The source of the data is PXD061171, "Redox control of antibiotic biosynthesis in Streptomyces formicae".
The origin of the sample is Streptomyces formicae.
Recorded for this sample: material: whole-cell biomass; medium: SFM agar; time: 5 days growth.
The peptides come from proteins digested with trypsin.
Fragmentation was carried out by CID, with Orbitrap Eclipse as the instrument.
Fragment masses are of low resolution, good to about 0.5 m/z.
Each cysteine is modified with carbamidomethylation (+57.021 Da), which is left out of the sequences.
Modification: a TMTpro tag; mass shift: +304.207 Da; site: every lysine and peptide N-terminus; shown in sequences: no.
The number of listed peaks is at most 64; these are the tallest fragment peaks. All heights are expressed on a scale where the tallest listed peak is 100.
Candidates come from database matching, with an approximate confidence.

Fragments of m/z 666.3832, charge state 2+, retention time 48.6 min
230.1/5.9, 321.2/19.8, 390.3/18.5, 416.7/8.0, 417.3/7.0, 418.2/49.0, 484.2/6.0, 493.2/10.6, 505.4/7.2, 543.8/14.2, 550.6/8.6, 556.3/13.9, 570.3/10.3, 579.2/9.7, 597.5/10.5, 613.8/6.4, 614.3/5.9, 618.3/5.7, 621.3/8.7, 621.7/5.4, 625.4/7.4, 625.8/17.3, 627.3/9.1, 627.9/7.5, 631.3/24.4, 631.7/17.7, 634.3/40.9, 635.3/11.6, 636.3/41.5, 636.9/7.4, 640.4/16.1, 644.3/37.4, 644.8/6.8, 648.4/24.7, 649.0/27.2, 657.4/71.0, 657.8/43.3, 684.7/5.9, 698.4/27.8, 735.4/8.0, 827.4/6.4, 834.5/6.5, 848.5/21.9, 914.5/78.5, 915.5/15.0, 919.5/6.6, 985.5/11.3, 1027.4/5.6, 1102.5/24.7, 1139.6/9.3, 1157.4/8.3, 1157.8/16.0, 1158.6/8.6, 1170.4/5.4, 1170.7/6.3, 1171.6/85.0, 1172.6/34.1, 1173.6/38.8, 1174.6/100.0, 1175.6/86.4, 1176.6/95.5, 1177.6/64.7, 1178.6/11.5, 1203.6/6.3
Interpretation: ISETLHTAR - 0.99
Mods: only the fixed ones
Precursor error: -0.8 ppm
Bonds covered: 8 of 8
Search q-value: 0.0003
Stretches of unproven order: none
What each peak is: 390.3 [a1] | 418.2 [b1] | 484.2 [y4] | 493.2 [b6²⁺] | 505.4 [b2] | 543.8 [b7²⁺] | 579.2 [y5-H2O or b8²⁺] | 597.5 [y5] | 634.3 [b3] | 635.3 [b3+i] | 657.4 [precursor-H2O²⁺] | 698.4 [y6] | 735.4 [b4] | 827.4 [y7] | 848.5 [b5] | 914.5 [y8] | 915.5 [y8+i] | 985.5 [b6] | 1139.6 [b8-H2O] | 1157.8 [b8] | 1158.6 [b8+i]